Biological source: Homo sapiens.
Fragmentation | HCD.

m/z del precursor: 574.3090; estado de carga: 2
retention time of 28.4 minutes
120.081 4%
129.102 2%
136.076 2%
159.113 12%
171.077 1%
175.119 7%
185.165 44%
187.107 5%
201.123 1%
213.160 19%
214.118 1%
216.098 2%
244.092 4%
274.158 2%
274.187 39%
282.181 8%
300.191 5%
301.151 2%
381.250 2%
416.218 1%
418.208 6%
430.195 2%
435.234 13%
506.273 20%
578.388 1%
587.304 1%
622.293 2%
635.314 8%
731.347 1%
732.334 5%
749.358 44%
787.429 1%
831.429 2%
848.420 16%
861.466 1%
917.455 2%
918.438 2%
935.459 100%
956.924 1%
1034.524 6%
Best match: LVSVNEAPYR [0.99]
Modifications: none | Elemental formula: C51H82N14O16 | Calculated mass: 1146.6033 Da | Precursor error: +0.1 ppm | Protein match: Heat shock transcription factor, Y-linked (HSFY1, Q96LI6) | Protein's organism: Homo sapiens | Residues the ladder does not order: P8-Y9
Annotation:
120.081 4% "unknown"
129.102 2% "unknown"
136.076 2% "imm. Y"
159.113 12% "VS-CO internal"
171.077 1% "unknown"
175.119 7% "y1"
185.165 44% "a2"
187.107 5% "VS internal"
201.123 1% "unknown"
213.160 19% "b2"
214.118 1% "VN internal"
216.098 2% "NE-CO internal"
244.092 4% "NE internal"
274.158 2% "unknown"
274.187 39% "unknown"
282.181 8% "b3-H2O"
300.191 5% "b3"
301.151 2% "SVN internal"
381.250 2% "b4-H2O"
416.218 1% "unknown"
418.208 6% "y3-NH3"
430.195 2% "SVNE internal"
435.234 13% "y3"
506.273 20% "y4"
578.388 1% "unknown"
587.304 1% "unknown"
622.293 2% "unknown"
635.314 8% "y5"
731.347 1% "y6-H2O"
732.334 5% "y6-NH3"
749.358 44% "y6"
787.429 1% "unknown"
831.429 2% "unknown"
848.420 16% "y7"
861.466 1% "unknown"
917.455 2% "y8-H2O"
918.438 2% "y8-NH3"
935.459 100% "y8"
956.924 1% "unknown"
1034.524 6% "y9"